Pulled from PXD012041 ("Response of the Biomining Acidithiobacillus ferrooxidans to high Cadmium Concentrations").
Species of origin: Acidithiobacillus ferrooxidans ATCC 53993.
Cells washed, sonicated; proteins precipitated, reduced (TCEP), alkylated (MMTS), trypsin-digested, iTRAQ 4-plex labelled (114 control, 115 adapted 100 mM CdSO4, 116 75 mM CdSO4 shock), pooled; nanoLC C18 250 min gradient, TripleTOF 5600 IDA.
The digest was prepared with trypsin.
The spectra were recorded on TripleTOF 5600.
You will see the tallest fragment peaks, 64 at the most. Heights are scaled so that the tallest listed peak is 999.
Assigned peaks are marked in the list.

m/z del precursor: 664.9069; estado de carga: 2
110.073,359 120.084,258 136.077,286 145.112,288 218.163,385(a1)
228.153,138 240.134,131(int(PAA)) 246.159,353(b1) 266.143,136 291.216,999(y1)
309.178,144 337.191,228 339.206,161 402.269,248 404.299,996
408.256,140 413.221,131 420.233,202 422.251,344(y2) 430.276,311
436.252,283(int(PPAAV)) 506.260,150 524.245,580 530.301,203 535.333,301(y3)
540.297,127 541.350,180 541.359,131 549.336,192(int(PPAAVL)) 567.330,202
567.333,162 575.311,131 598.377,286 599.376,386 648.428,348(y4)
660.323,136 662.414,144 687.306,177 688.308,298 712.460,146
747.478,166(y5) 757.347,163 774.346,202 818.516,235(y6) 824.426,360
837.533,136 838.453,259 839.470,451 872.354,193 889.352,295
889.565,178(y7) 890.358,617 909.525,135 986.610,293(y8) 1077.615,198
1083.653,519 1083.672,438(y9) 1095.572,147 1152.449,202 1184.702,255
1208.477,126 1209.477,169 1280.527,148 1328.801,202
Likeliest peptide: [iTRAQ4plex]-TPPAAVLLMK[iTRAQ4plex]
ID confidence: confident, 99%
PTMs: an iTRAQ 4-plex tag on the N-terminus and an iTRAQ 4-plex tag on K10
Precursor mass error: -11.2 ppm
Explained intensity: 28%
Bonds covered: 9 of 9
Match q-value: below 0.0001
Protein: Large ribosomal subunit protein uL11 (rplK, B5ELW8)
Protein positions: 73-82
Measured neutral mass: 1327.799 Da
Order not fixed by the main ion series: none
Likely co-fragmented peptide: [iTRAQ4plex]-TYDYSDFDGAIGHLK[iTRAQ4plex] (3+), giving y2 404.299, b3 524.245, y3 541.359, y4 598.377, b4 687.306, b9 1208.477